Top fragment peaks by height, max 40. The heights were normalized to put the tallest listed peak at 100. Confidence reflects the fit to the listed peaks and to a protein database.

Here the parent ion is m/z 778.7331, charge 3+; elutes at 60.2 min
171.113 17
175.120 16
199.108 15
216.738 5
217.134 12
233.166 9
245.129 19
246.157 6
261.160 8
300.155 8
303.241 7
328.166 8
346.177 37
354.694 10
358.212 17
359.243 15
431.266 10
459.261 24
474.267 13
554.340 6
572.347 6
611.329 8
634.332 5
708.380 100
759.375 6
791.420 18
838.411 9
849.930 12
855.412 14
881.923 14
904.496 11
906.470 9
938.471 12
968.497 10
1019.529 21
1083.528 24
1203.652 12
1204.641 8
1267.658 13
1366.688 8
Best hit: TPFLLSGTSYK[Propionyl]DLM[Oxidation]PHDLAR, probability 0.90
Mods: propionylation on K11 and oxidation on M14; Theoretical neutral mass: 2333.1726 Da; Precursor mass error: +2.1 ppm; Matched intensity: 95%; Bonds covered: 16 of 19; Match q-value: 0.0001; Protein: Trifunctional enzyme subunit beta, mitochondrial (HADHB, P55084); Position in protein: 62-81; Order not fixed by the main ion series: T1-P2, G7-T8, S9-Y10
Labelled peaks: 175.120 = y1+, 246.157 = y2+, 359.243 = y3+, 474.267 = y4+, 611.329 = y5+, 708.380 = y6+, 354.694 = y6++, 855.412 = y7+, 968.497 = y8+, 1083.528 = y9+, 1267.658 = y10+, 634.332 = y10++, 759.375 = y12++, 838.411 = y14++, 881.923 = y15++, 938.471 = y16++, 199.108 = b2+, 346.177 = b3+, 459.261 = b4+, 572.347 = b5+, 1366.688 = b12+, 791.420 = y7-CH4SO+, 1019.529 = y9-CH4SO+, 1203.652 = y10-CH4SO+, 849.930 = y15-CH4SO++, 906.470 = y16-CH4SO++, 328.166 = b3-H2O+, 554.340 = b5-H2O+, 171.113 = a2+, 431.266 = a4+, 217.134 = internal PF-CO, 233.166 = internal FL-CO, 245.129 = internal PF, 261.160 = internal FL, 300.155 = internal K[Propionyl]D, 358.212 = internal PFL

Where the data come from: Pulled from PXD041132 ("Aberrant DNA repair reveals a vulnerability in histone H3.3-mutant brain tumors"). The material is from Homo sapiens. Conditions of this sample: strain: U2OS; material: cells (histone gel bands from total extract). The digestion used trypsin. Instrument used: Q Exactive HF. Fragmentation used: HCD.